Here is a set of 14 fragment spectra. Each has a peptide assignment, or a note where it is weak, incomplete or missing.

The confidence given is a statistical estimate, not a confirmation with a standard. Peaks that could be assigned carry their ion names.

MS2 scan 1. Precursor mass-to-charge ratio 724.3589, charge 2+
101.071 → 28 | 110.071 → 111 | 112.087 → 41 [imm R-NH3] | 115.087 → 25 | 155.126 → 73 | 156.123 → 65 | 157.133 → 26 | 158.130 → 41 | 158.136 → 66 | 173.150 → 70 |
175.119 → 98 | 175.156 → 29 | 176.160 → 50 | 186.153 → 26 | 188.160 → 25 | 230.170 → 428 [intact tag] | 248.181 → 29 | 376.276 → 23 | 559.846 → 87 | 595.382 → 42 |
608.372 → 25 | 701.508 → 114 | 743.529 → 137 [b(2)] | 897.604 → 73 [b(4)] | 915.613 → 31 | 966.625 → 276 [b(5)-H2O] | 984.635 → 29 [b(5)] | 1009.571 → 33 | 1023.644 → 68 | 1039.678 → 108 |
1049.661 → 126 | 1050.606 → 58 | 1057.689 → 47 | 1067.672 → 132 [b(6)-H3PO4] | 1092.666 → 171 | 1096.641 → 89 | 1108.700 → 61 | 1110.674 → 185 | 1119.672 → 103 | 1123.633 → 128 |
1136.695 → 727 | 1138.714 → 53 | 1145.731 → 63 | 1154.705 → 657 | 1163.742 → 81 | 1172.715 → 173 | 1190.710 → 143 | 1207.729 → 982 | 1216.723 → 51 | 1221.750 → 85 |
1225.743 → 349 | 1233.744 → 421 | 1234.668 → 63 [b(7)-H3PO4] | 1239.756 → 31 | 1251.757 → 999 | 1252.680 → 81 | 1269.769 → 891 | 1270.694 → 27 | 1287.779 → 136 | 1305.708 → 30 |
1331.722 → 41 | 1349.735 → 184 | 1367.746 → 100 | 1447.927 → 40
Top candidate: [TMT6plex]-K[TMT6plex]RPGST[Phospho]S[Phospho]P - 70% / [TMT6plex]-K[TMT6plex]RPGS[Phospho]TS[Phospho]P - 20%
Source protein: WD repeat-containing protein 74 (WDR74, Q6RFH5)

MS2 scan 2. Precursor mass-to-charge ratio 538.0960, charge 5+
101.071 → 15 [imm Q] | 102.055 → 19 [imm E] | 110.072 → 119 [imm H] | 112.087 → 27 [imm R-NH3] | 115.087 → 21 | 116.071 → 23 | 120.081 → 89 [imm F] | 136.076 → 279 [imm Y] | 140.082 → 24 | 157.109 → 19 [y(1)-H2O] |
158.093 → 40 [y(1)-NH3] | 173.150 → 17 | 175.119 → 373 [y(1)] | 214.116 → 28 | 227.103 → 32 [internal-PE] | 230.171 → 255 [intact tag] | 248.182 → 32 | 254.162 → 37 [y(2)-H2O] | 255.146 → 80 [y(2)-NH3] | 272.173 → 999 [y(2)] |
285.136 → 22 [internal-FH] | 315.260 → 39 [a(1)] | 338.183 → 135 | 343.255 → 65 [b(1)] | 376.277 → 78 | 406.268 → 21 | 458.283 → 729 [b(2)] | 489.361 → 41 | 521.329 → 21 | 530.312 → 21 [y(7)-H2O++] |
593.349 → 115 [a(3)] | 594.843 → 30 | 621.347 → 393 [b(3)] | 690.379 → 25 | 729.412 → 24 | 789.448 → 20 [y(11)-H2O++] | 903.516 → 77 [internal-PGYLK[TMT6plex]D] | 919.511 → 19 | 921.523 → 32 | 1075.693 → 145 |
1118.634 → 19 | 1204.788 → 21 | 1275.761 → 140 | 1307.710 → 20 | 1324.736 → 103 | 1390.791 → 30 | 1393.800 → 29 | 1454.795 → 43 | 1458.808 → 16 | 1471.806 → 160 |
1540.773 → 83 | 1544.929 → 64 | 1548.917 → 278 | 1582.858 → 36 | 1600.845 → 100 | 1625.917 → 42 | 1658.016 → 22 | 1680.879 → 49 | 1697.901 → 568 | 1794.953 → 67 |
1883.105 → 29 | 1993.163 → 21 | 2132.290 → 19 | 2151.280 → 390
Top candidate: [TMT6plex]-IDYPPEFHQRPGYLK[TMT6plex]DPR - 90%
Mods: a TMT 6/10/11-plex tag on the N-terminus and a TMT 6/10/11-plex tag on K15
Source protein: YTH domain-containing protein 1 (YTHDC1, Q96MU7)

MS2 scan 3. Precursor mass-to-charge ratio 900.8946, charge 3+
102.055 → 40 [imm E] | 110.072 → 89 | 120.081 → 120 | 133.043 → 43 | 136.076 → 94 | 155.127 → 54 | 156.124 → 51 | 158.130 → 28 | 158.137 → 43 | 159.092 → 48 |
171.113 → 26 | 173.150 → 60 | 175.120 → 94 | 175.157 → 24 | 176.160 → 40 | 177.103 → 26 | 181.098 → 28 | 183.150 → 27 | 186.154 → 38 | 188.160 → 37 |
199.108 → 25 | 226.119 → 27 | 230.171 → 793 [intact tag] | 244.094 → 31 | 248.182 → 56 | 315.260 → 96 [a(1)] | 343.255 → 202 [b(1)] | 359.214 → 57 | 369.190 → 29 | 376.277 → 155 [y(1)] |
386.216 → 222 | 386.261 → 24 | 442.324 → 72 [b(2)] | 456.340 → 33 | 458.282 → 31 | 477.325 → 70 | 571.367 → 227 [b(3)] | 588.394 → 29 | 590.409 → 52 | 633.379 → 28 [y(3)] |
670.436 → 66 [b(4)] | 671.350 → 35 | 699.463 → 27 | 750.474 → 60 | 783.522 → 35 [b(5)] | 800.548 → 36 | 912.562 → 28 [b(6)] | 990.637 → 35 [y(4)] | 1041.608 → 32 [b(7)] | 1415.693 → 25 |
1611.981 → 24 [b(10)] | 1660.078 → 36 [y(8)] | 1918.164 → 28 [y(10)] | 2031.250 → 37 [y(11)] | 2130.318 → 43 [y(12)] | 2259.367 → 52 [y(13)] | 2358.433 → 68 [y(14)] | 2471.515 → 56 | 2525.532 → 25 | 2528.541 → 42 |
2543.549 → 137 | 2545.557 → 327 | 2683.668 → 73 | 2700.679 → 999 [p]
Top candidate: [TMT6plex]-LVEVIEEVNK[TMT6plex]VK[TMT6plex]QEK[TMT6plex] - 99%
Mods: a TMT 6/10/11-plex tag on the N-terminus, a TMT 6/10/11-plex tag on K10, a TMT 6/10/11-plex tag on K12 and a TMT 6/10/11-plex tag on K15
Source protein: Shootin-1 (SHTN1, A0MZ66)

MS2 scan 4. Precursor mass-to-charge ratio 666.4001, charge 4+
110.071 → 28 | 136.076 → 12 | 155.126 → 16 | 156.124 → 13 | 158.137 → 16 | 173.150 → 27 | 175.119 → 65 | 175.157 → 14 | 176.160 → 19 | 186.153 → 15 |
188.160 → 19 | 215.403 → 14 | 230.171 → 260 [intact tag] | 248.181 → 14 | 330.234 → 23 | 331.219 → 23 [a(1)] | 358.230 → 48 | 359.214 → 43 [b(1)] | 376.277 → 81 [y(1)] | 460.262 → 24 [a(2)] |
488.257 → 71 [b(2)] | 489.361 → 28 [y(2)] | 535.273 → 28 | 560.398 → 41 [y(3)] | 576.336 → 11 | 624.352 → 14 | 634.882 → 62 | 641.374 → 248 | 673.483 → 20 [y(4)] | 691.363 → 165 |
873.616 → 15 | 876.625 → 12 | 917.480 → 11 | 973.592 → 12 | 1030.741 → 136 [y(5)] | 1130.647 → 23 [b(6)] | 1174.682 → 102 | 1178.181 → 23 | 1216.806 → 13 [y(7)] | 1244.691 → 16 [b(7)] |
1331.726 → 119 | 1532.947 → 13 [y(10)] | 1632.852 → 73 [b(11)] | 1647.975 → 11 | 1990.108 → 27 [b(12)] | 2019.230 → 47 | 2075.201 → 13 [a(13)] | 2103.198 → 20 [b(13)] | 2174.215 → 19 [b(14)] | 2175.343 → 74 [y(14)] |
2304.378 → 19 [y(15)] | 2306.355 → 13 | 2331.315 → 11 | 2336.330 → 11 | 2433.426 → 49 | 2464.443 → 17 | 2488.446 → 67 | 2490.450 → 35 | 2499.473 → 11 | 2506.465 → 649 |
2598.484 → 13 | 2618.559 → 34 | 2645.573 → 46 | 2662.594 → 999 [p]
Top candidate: [TMT6plex]-EEPSTK[TMT6plex]NTTADK[TMT6plex]LAIK[TMT6plex] - 99%
Mods: a TMT 6/10/11-plex tag on the N-terminus, a TMT 6/10/11-plex tag on K6, a TMT 6/10/11-plex tag on K12 and a TMT 6/10/11-plex tag on K16
Source protein: Coilin (COIL, P38432)

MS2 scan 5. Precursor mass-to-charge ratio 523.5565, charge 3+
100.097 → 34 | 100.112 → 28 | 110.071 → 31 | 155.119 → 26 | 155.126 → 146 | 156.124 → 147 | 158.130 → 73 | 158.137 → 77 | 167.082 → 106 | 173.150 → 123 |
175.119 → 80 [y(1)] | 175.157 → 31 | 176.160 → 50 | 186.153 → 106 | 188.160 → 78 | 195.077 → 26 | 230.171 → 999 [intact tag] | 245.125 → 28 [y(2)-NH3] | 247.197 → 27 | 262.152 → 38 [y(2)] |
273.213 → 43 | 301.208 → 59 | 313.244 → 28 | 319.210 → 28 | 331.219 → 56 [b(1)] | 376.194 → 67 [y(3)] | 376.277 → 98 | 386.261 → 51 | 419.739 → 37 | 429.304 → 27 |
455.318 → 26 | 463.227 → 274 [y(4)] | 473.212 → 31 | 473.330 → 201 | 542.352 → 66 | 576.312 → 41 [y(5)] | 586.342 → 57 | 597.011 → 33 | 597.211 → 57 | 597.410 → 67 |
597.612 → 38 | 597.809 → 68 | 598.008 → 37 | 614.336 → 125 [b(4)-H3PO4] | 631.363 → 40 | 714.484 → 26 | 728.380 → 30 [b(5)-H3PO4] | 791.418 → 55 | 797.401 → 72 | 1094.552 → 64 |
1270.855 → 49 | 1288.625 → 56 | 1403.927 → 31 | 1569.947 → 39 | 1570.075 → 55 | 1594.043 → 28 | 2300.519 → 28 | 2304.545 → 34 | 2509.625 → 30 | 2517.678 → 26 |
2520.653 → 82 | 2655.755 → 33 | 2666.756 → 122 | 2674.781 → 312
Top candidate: [TMT6plex]-TVS[Phospho]DNS[Phospho]LSNSR - 90%
Mods: a TMT 6/10/11-plex tag on the N-terminus, phosphorylation on S3 and phosphorylation on S6
Source protein: Formin-binding protein 1 (FNBP1, Q96RU3)

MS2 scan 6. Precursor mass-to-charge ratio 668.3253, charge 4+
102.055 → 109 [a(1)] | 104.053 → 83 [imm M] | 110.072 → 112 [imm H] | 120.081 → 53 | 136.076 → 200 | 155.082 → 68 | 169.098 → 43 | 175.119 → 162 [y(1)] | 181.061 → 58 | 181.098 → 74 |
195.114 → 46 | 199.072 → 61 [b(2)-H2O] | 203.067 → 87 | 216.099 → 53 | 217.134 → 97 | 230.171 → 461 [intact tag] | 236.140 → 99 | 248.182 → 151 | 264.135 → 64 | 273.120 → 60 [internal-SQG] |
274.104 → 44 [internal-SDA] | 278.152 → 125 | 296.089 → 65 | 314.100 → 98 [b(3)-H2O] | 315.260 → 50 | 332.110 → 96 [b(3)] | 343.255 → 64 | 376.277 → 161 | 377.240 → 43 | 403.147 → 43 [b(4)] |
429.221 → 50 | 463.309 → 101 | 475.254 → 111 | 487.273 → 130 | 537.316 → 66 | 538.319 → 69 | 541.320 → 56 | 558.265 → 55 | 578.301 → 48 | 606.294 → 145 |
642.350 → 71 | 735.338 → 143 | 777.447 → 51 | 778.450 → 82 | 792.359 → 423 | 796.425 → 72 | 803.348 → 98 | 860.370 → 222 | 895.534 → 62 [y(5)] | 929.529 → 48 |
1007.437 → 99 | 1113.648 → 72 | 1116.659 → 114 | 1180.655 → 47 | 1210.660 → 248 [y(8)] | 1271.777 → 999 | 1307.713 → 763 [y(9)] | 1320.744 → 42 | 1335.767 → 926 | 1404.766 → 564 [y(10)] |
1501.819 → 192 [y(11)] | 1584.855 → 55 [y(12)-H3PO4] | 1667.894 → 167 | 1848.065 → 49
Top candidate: [Acetyl]-SSDASQGVITT[Phospho]PPPPSMPHK[TMT6plex]ER - 70% / [Acetyl]-SSDAS[Phospho]QGVITTPPPPSMPHK[TMT6plex]ER - 10% / [Acetyl]-SSDASQGVIT[Phospho]TPPPPSMPHK[TMT6plex]ER - 5%
Source protein: Gamma-adducin (ADD3, Q9UEY8)

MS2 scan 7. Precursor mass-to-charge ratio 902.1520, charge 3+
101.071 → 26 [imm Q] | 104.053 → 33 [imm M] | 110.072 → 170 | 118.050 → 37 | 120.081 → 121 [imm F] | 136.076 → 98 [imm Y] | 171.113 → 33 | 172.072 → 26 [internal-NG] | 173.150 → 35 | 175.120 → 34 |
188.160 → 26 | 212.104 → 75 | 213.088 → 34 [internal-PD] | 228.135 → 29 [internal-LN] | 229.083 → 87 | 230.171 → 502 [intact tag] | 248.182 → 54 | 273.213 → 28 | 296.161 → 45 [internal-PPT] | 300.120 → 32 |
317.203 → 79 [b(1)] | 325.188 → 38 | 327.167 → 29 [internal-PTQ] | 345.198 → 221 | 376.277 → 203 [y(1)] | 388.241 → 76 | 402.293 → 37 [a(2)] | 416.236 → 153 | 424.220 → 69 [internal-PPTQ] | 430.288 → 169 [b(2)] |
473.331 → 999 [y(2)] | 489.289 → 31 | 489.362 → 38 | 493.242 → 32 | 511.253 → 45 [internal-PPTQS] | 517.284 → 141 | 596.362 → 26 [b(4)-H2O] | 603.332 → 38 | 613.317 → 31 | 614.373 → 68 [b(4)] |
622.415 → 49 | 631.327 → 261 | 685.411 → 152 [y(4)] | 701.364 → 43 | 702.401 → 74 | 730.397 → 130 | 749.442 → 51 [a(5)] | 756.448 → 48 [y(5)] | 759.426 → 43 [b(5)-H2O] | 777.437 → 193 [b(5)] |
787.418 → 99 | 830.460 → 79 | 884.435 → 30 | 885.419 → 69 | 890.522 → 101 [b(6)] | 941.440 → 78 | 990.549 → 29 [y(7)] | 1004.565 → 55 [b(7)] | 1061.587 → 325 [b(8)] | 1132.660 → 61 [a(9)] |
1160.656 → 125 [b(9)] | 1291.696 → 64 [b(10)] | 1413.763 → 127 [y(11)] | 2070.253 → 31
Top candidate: [TMT6plex]-SLPSYLNGVMPPTQSFAPDPK[TMT6plex] - 99%
Mods: a TMT 6/10/11-plex tag on the N-terminus and a TMT 6/10/11-plex tag on K21
Source protein: ERBB receptor feedback inhibitor 1 (ERRFI1, Q9UJM3)

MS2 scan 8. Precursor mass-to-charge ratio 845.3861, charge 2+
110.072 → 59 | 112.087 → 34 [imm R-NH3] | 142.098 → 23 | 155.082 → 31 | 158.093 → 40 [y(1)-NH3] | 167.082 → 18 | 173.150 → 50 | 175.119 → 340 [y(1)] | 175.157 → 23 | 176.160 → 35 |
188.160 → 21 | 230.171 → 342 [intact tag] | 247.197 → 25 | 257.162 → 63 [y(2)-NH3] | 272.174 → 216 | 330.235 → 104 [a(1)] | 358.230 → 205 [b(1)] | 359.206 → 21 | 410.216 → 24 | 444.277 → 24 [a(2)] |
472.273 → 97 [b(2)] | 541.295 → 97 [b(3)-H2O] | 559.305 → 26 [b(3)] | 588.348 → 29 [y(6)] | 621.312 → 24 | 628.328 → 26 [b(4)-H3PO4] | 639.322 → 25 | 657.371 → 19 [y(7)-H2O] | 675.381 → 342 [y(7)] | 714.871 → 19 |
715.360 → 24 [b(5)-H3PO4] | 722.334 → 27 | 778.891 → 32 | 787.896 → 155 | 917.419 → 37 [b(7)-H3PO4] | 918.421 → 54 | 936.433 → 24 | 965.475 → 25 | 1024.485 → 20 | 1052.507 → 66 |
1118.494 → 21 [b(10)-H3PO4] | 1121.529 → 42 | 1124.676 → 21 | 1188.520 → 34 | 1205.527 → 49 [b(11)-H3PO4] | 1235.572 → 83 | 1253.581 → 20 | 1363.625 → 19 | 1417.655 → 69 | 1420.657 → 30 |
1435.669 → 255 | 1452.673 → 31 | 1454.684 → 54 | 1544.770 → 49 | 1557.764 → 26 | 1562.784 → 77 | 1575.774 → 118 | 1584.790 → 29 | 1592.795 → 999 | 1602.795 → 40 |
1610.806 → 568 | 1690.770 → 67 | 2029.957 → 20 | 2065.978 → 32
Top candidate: [TMT6plex]-QNSS[Phospho]SSDSGGSIVR - 50% / [TMT6plex]-QNSSS[Phospho]SDSGGSIVR - 25% / [TMT6plex]-QNSSSS[Phospho]DSGGSIVR - 15% / [TMT6plex]-QNS[Phospho]SSSDSGGSIVR - 10%
Source protein: Epidermal growth factor receptor kinase substrate 8 (EPS8, Q12929)

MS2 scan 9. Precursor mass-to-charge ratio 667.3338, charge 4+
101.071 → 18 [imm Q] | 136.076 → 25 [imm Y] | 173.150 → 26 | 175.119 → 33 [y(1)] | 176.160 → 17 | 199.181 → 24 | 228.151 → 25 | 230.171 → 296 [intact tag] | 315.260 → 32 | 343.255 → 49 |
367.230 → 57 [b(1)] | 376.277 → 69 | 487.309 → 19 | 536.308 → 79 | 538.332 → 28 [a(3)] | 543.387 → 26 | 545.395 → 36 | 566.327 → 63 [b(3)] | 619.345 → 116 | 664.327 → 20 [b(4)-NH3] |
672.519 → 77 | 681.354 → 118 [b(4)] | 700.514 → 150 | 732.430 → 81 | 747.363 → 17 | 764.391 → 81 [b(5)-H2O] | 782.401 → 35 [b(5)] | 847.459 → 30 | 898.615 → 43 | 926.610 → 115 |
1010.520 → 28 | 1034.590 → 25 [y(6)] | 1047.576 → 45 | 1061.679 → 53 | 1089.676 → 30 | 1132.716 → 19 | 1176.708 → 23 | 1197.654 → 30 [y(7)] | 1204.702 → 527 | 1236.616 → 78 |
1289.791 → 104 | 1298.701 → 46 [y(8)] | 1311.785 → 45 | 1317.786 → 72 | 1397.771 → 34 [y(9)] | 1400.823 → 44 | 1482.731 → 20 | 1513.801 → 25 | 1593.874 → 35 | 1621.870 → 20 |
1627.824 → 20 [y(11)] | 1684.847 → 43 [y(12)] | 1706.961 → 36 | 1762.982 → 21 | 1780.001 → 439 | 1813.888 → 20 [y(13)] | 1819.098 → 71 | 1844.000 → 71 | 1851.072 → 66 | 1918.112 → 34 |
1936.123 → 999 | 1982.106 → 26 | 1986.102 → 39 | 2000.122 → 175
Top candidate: [TMT6plex]-HAQDTAEGDDVTYMLEK[TMT6plex]ER - 90%
Mods: a TMT 6/10/11-plex tag on the N-terminus and a TMT 6/10/11-plex tag on K17
Source protein: CTTNBP2 N-terminal-like protein (CTTNBP2NL, Q9P2B4)

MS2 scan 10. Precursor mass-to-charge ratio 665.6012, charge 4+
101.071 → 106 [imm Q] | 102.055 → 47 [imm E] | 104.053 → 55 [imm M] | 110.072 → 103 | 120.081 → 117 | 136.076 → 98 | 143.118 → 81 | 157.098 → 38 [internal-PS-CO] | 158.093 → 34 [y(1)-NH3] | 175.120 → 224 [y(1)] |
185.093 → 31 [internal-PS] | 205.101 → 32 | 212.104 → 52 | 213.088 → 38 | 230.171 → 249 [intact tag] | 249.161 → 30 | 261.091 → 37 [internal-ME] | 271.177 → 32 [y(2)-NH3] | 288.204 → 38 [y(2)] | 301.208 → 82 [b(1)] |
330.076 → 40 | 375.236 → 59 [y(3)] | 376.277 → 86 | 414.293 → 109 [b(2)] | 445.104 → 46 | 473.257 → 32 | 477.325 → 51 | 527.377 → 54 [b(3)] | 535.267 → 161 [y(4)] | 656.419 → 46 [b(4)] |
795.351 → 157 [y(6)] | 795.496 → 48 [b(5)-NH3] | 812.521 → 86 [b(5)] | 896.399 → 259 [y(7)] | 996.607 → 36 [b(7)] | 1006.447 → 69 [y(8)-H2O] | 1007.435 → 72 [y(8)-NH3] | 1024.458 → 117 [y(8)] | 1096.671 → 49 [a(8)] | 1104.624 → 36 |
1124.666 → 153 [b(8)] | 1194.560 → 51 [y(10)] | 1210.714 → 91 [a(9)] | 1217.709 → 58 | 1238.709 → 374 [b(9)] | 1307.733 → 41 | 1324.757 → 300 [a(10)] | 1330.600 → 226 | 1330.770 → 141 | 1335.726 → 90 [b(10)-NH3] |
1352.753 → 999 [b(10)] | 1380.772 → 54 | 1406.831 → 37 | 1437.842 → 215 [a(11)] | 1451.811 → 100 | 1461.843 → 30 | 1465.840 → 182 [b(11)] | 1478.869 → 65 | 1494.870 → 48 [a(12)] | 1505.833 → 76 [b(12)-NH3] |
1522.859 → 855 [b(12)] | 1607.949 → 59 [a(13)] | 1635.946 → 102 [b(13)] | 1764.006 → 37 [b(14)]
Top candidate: [TMT6plex]-ALIERPSQNNIGIQTMEC[Carbamidomethyl]SLR - 99%
Mods: a TMT 6/10/11-plex tag on the N-terminus and carbamidomethylation on C18
Source protein: TP53-binding protein 1 (TP53BP1, Q12888)

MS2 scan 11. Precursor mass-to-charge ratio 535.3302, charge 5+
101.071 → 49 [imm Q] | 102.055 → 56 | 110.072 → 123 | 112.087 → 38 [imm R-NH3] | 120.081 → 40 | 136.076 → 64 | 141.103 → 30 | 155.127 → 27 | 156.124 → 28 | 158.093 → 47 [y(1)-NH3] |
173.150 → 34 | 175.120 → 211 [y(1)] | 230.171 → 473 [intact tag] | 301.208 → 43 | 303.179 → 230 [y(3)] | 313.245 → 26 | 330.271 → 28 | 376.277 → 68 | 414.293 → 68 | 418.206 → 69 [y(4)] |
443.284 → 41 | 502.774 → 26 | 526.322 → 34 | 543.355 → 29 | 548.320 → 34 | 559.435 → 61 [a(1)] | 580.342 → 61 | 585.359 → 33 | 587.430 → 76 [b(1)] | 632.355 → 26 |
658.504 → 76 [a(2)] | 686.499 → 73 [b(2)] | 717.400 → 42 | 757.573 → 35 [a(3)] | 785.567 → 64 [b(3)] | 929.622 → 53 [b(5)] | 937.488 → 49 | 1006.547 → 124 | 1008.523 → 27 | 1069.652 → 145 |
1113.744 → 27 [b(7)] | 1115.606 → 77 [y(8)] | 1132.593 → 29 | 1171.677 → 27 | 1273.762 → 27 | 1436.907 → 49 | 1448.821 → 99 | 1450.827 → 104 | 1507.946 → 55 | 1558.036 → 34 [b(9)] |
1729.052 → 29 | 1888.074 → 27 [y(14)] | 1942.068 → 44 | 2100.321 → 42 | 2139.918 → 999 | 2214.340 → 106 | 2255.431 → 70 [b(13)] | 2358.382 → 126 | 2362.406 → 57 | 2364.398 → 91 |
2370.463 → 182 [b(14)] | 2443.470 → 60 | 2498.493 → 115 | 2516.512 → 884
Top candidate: [TMT6plex]-K[TMT6plex]VVSGIASK[TMT6plex]PK[TMT6plex]QDDAGR - 99%
Mods: a TMT 6/10/11-plex tag on the N-terminus, a TMT 6/10/11-plex tag on K1, a TMT 6/10/11-plex tag on K9 and a TMT 6/10/11-plex tag on K11
Source protein: Disks large-associated protein 5 (DLGAP5, Q15398)

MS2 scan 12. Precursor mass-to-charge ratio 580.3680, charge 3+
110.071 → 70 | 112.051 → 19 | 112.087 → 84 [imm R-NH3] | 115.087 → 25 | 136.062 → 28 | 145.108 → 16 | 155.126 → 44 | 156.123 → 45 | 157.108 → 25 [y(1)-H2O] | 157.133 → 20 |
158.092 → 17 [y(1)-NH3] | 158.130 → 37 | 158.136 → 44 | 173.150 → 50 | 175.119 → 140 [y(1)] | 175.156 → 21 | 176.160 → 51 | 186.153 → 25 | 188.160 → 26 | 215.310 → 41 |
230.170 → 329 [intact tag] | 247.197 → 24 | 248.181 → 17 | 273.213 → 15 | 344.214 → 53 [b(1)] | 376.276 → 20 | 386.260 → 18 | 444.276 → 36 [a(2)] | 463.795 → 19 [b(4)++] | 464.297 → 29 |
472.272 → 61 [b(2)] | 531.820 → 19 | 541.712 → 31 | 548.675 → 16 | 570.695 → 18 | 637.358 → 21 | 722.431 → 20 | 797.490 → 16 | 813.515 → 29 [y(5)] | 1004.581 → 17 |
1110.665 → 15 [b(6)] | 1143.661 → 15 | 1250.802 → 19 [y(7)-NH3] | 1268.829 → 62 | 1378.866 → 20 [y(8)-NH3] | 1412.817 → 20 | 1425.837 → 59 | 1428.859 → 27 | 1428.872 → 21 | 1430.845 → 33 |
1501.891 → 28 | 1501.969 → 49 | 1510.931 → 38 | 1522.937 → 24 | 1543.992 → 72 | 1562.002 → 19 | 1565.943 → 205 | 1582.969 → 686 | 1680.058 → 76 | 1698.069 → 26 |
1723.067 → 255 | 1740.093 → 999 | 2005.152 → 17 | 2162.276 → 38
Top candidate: [TMT6plex]-NQPK[TMT6plex]PSPK[TMT6plex]R - 90%
Mods: a TMT 6/10/11-plex tag on the N-terminus, a TMT 6/10/11-plex tag on K4 and a TMT 6/10/11-plex tag on K8
Source protein: Alpha-2-macroglobulin receptor-associated protein (LRPAP1, P30533)

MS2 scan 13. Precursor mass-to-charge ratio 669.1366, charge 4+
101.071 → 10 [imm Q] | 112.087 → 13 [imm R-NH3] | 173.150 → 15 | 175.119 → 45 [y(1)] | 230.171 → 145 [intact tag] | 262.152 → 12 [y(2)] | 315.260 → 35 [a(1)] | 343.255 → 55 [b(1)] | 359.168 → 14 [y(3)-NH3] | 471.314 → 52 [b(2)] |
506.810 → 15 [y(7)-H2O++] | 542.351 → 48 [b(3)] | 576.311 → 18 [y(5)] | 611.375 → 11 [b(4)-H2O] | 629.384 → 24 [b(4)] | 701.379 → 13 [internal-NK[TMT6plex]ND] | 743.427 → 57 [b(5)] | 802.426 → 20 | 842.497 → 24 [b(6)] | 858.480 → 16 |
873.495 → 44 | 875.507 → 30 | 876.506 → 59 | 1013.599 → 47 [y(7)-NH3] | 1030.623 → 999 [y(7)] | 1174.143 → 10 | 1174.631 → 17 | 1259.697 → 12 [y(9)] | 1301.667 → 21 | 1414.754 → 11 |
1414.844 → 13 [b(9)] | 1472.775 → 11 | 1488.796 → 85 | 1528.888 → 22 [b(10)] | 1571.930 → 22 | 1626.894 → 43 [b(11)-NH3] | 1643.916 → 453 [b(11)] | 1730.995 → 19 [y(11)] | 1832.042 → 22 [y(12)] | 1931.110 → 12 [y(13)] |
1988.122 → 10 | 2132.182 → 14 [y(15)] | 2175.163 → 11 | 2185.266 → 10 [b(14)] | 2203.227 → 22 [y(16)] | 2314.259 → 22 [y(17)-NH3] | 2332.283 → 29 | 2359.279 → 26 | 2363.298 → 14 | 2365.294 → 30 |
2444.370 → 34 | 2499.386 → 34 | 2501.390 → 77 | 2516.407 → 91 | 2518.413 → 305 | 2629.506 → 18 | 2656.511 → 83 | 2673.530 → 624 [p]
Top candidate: [TMT6plex]-LQASNVTNK[TMT6plex]NDPK[TMT6plex]SINSR - 99%
Mods: a TMT 6/10/11-plex tag on the N-terminus, a TMT 6/10/11-plex tag on K9 and a TMT 6/10/11-plex tag on K13
Source protein: RNA-binding protein Raly (RALY, Q9UKM9)

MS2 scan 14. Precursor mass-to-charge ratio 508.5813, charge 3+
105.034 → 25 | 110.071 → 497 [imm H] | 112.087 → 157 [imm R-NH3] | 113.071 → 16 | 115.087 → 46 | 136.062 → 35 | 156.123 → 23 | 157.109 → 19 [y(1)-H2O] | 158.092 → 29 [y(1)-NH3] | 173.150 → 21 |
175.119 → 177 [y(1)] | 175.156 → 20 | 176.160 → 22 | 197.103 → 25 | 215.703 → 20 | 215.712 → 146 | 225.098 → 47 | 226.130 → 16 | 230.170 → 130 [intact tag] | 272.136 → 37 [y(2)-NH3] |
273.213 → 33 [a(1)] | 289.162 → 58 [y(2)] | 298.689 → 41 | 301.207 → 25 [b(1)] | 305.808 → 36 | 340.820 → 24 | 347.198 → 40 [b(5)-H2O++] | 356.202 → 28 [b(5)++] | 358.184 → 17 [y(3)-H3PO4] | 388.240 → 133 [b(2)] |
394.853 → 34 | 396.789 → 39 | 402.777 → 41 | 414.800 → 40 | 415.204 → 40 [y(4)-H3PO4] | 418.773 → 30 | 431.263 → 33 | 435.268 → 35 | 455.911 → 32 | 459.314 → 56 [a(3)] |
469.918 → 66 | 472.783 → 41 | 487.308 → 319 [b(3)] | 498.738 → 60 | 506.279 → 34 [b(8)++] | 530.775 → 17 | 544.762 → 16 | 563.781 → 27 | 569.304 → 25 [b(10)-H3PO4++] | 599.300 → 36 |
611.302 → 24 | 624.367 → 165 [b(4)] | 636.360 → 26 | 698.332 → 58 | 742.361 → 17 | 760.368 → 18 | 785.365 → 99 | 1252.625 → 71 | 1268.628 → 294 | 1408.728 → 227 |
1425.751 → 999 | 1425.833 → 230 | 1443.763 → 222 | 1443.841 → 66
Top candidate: [TMT6plex]-ASVHSSGRGS[Phospho]NR - 95%
Mods: a TMT 6/10/11-plex tag on the N-terminus and phosphorylation on S10
Source protein: FACT complex subunit SPT16 (SUPT16H, Q9Y5B9)

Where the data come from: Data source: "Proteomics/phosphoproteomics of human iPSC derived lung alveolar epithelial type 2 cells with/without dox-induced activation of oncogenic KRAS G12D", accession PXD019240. Organism: Homo sapiens. enzyme=trypsin. The instrument in this experiment was Q Exactive HF-X. Multiply charged fragments may be listed at their singly charged m/z, since the data were charge-deconvoluted.